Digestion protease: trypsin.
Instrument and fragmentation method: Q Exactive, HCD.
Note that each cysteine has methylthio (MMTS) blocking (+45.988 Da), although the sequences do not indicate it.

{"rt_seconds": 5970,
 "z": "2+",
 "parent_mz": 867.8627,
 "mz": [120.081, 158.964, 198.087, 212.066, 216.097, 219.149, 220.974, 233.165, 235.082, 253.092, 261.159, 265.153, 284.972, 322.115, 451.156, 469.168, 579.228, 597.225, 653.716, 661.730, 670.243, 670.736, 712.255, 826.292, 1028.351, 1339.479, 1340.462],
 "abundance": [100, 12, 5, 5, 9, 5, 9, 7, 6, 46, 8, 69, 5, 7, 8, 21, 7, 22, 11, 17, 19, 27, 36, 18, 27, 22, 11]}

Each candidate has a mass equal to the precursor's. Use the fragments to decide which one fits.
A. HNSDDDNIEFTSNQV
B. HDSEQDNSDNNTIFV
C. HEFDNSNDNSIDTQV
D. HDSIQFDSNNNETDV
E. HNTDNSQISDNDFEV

Best fit: B
The matched b and y ions number 0 for A, 7 for B, 0 for C, 1 for D and 0 for E.

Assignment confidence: 99%
Explained peaks:
ion	m/z
imm F	120.08
int NT-18	198.09
int NT	216.10
int IF-28	233.17
b2-18	235.08
b2	253.09
int IF	261.16
y2	265.15
b3-18	322.12
b4-18	451.16
b4	469.17
b5	597.23
b12-18(2+)	670.24
b12-17(2+)	670.74
b6	712.26
b7	826.29
b9	1028.35
b12-18	1339.48
b12-17	1340.46